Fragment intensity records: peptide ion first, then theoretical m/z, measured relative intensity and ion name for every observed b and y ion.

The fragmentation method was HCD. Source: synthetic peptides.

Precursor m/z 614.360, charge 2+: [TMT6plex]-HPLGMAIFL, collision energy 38
132.1019 3 y1
279.1703 29 y2
317.6974 100 b4²⁺
367.2291 54 b1
383.2176 66 b5²⁺
418.7361 58 b6²⁺
464.2819 2 b2
577.3660 7 b3
634.3874 23 b4
764.4375 1 y7
765.4279 24 b5
836.4650 46 b6
949.5491 9 b7

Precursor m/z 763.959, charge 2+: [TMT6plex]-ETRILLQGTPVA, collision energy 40
189.1234 36 y2
286.1761 100 y3
359.2128 26 b1
387.2238 8 y4
460.2605 8 b2
478.3105 20 b6²⁺
542.3398 62 b7²⁺
570.8505 83 b8²⁺
616.3616 22 b3
621.3744 69 b9²⁺
669.9008 22 b10²⁺
719.4350 11 b11²⁺
729.4457 6 b4
842.5297 14 b5
955.6138 19 b6
1083.6724 15 b7
1140.6938 22 b8
1168.7048 12 y11
1241.7415 22 b9

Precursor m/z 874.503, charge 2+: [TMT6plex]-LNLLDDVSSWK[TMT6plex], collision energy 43
343.2543 70 b1
376.2757 68 y1
457.2972 100 b2
562.3550 27 y2
570.3813 38 b3
649.3871 21 y3
683.4653 16 b4
736.4191 24 y4
798.4922 26 b5
835.4875 16 y5
913.5192 49 b6
950.5145 10 y6
1012.5876 8 b7
1065.5414 8 y7
1099.6196 5 b8
1178.6255 5 y8
1186.6517 2 b9
1291.7096 2 y9
1405.7524 1 y10